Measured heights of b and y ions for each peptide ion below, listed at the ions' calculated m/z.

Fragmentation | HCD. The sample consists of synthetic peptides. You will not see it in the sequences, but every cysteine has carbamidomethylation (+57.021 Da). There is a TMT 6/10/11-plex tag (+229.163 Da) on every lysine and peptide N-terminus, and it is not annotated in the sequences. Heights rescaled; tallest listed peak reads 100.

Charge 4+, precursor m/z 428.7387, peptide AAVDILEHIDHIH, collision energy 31
156.077;49% (y1)
269.161;7% (y2)
301.207;19% (b1)
338.510;1% (y8+++)
372.244;100% (b2)
386.198;24% (y6++)
406.220;5% (y3)
450.720;9% (y7++)
471.313;27% (b3)
507.262;24% (y8++)
521.247;8% (y4)
563.804;6% (y9++)
586.340;43% (b4)
621.317;7% (y10++)
634.331;7% (y5)
699.424;3% (b5)
771.390;5% (y6)
900.432;2% (y7)
1013.516;1% (y8)

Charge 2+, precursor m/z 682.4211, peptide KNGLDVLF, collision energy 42
166.086;2% (y1)
279.170;1% (y2)
436.292;4% (b4++)
493.805;100% (b5++)
543.340;4% (b6++)
587.428;1% (b1)
758.492;1% (b3)
986.604;5% (b5)

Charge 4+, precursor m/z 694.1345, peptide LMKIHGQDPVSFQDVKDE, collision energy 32
148.060;1% (y1)
263.087;4% (y2)
343.254;1% (b1)
361.237;1% (b5+++)
380.244;1% (b6+++)
416.280;2% (b3++)
422.930;3% (b7+++)
461.272;82% (b8+++)
472.822;5% (b4++)
474.295;1% (b2)
481.753;4% (y6++)
493.623;27% (b9+++)
526.646;20% (b10+++)
541.351;15% (b5++)
555.287;2% (y7++)
555.657;13% (b11+++)
569.862;5% (b6++)
604.680;3% (b12+++)
620.345;42% (y3)
633.891;12% (b7++)
647.366;7% (b13+++)
685.708;17% (b14+++)
691.405;100% (b8++)
696.864;1% (y10++)
719.414;19% (y4)
739.931;9% (b9++)
789.466;33% (b10++)
832.982;12% (b11++)
834.441;38% (y5)
837.817;2% (b16+++)
906.516;5% (b12++)
962.499;13% (y6)
970.545;2% (b13++)
1028.058;5% (b14++)
1109.568;5% (y7)
1196.600;9% (y8)